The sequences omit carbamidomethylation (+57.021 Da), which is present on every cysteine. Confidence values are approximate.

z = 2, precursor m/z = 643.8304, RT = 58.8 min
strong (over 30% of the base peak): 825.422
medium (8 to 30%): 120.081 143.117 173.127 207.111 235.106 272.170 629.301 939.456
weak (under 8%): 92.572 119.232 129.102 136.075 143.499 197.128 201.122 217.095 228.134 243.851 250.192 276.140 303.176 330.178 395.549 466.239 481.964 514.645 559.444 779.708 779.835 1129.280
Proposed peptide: FSLNPVYYGAR (0.99)
PTMs: none; Chemical formula: C61H87N15O16; Monoisotopic mass: 1285.6455 Da; Precursor mass error: +0.6 ppm; Intensity explained: 75%; Backbone bonds with an ion: 6 of 10; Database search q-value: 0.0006; Measured neutral mass: 1285.646 Da
Labelled peaks: 303.176 = y3 | 466.239 = y4 | 629.301 = y5 | 825.422 = y7 | 939.456 = y8 | 235.106 = b2 | 217.095 = b2-H2O | 330.178 = b3-H2O | 207.111 = a2 | 173.127 = internal-SL-CO | 197.128 = internal-PV | 201.122 = internal-SL | 228.134 = internal-LN | 120.081 = Imm-F | 136.075 = Imm-Y

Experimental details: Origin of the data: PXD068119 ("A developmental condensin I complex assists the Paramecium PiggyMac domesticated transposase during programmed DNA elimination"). The sample is from Paramecium tetraurelia. Digest: trypsin. Recorded on timsTOF Pro 2.